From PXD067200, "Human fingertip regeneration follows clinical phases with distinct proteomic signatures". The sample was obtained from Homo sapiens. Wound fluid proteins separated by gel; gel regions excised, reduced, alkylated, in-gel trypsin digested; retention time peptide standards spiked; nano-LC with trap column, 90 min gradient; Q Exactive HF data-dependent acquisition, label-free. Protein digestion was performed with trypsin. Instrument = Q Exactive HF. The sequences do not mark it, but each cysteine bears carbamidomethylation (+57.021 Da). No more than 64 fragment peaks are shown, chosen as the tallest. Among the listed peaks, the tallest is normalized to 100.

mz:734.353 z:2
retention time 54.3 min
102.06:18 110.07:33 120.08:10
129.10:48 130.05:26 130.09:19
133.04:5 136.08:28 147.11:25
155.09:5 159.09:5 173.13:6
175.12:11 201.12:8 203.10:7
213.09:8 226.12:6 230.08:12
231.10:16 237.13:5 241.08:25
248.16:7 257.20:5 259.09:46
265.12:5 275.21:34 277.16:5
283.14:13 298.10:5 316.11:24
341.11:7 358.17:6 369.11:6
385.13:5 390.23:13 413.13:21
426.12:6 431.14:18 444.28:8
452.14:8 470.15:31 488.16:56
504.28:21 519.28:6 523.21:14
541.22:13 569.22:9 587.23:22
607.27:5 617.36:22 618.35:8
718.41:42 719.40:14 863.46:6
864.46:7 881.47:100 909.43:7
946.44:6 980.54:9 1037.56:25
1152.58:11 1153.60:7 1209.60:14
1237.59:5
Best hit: (+27.99)-TEGDGVYTLNDKK
How sure: favoured, 65%
Alternative assignments: T(+27.99)EGDGVYTLNDKK (outside chance, 25%)
Neutral mass: 1466.691 Da
Marked peaks (top candidate):
102.06,a1
129.10,y1-H2O
130.05,b1
130.09,y1-NH3
136.08,imm. Y
147.11,y1
230.08,int ND
231.10,a2
241.08,b2-H2O
257.20,y2-H2O
259.09,b2
265.12,int YT
275.21,y2
298.10,b3-H2O
316.11,b3
358.17,int NDK
390.23,y3
413.13,b4-H2O
431.14,b4
470.15,b5-H2O
488.16,b5
504.28,y4
519.28,y9^2
569.22,b6-H2O
587.23,b6
617.36,y5
718.41,y6
863.46,y7-H2O
881.47,y7
980.54,y8
1037.56,y9
1209.60,y11